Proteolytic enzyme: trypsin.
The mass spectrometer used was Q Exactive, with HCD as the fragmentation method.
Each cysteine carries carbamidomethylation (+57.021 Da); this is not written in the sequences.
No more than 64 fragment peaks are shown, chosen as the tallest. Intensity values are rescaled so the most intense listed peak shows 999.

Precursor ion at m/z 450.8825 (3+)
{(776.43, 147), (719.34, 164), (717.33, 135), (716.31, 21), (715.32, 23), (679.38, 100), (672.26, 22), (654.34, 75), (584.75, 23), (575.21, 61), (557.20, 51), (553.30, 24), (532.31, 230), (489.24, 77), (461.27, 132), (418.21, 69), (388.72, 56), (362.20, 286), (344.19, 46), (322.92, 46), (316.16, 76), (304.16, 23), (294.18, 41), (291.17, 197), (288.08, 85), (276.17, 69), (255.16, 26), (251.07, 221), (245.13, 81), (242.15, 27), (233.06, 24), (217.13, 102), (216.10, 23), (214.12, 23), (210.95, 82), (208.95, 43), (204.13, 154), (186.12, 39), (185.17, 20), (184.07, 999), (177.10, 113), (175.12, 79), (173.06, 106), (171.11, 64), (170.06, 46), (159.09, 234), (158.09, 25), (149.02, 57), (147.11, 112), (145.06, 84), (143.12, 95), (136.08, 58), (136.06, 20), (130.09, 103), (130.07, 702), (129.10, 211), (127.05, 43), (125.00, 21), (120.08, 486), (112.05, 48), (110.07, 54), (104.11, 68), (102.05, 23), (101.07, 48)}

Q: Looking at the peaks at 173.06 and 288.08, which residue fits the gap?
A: Observed 115.02, residue mass 115.03, matched to aspartate (D).

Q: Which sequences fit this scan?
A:
1. DGDWTPFAVASGK - almost certain, 99%

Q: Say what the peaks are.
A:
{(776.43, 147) y8, (719.34, 164) ?, (717.33, 135) ?, (716.31, 21) ?, (715.32, 23) ?, (679.38, 100) y7, (672.26, 22) b6, (654.34, 75) ?, (584.75, 23) ?, (575.21, 61) b5, (557.20, 51) b5-H2O, (553.30, 24) ?, (532.31, 230) y6, (489.24, 77) ?, (461.27, 132) y5, (418.21, 69) ?, (388.72, 56) y8++, (362.20, 286) y4, (344.19, 46) y4-H2O, (322.92, 46) ?, (316.16, 76) PFA internal, (304.16, 23) ?, (294.18, 41) ?, (291.17, 197) y3, (288.08, 85) b3, (276.17, 69) ?, (255.16, 26) ?, (251.07, 221) ?, (245.13, 81) ?, (242.15, 27) AVA internal, (233.06, 24) ?, (217.13, 102) ?, (216.10, 23) ASG internal, (214.12, 23) ?, (210.95, 82) ?, (208.95, 43) ?, (204.13, 154) y2, (186.12, 39) y2-H2O, (185.17, 20) ?, (184.07, 999) ?, (177.10, 113) ?, (175.12, 79) ?, (173.06, 106) b2, (171.11, 64) ?, (170.06, 46) ?, (159.09, 234) immonium W, (158.09, 25) ?, (149.02, 57) ?, (147.11, 112) y1, (145.06, 84) a2, (143.12, 95) ?, (136.08, 58) ?, (136.06, 20) ?, (130.09, 103) y1-NH3, (130.07, 702) ?, (129.10, 211) y1-H2O, (127.05, 43) ?, (125.00, 21) ?, (120.08, 486) immonium F, (112.05, 48) ?, (110.07, 54) ?, (104.11, 68) ?, (102.05, 23) ?, (101.07, 48) ?}